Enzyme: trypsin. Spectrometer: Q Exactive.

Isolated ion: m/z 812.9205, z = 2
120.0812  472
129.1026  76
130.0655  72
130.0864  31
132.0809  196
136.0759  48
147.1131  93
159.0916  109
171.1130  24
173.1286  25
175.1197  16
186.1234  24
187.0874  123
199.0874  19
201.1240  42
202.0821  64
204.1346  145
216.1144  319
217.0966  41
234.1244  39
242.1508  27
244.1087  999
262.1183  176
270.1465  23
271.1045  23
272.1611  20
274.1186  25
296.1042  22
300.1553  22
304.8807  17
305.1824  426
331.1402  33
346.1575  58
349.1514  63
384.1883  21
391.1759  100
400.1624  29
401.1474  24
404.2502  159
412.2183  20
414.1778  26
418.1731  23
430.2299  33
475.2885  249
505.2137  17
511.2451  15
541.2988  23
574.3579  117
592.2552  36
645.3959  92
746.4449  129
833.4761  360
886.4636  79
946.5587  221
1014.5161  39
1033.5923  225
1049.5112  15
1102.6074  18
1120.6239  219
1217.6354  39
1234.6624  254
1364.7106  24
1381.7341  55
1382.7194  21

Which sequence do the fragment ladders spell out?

Neutral precursor mass: 1623.826 Da, from m/z 812.9205 at charge 2+.

y ladder, starting at 19.018 for water plus a proton, read from the C-terminus:
y1 147.1131: +128.0953 = K
y2 204.1346: +57.0215 = G
y3 305.1824: +101.0478 = T
y4 404.2502: +99.0678 = V
y5 475.2885: +71.0383 = A
y6 574.3579: +99.0694 = V
y7 645.3959: +71.0380 = A
y8 746.4449: +101.0490 = T
y9 833.4761: +87.0312 = S
y10 946.5587: +113.0826 = L/I
y11 1033.5923: +87.0336 = S
y12 1120.6239: +87.0316 = S
y13 1234.6624: +114.0385 = N
y14 1381.7341: +147.0717 = F
Delta (MH+ - last y): 243.10 = a gap that may be D + Q, or E + N, or G + W (this step gives no order)

b ions read from the N-terminal end; the starting point is a proton (1.007):
b2 244.1087: +243.1014 = a gap that may be D + Q, or E + N, or G + W (this step gives no order)
b3 391.1759: +147.0672 = F
b5 592.2552: +201.0793 = a gap that may be N + S (this step gives no order)

The steps fix <gap 243.1014>FNSSLSTAVAVTGK, where a mass stands for residues that they leave open. L stands for leucine or isoleucine, which have the same mass.

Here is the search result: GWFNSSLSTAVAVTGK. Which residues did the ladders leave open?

243.1014: GW, 243.101 by calculation
Calculated mass 1623.826 Da; observed 1623.826 Da.

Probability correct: 99%
Annotated peaks:
120.0812  F immonium
129.1026  y1-H2O
130.0864  y1-NH3
147.1131  y1
159.0916  W immonium
171.1130  internal-AV
173.1286  internal-SL-CO
186.1234  y2-H2O
201.1240  internal-SL
202.0821  internal-NS
204.1346  y2
216.1144  a2
234.1244  internal-FN-CO
242.1508  internal-AVA
244.1087  b2
262.1183  internal-FN
272.1611  internal-TAV
305.1824  y3
331.1402  internal-FNS-H2O
349.1514  internal-FNS
391.1759  b3
404.2502  y4
475.2885  y5
574.3579  y6
592.2552  b5
645.3959  y7
746.4449  y8
833.4761  y9
946.5587  y10
1033.5923  y11
1102.6074  y12-H2O
1120.6239  y12
1217.6354  y13-NH3
1234.6624  y13
1364.7106  y14-NH3
1381.7341  y14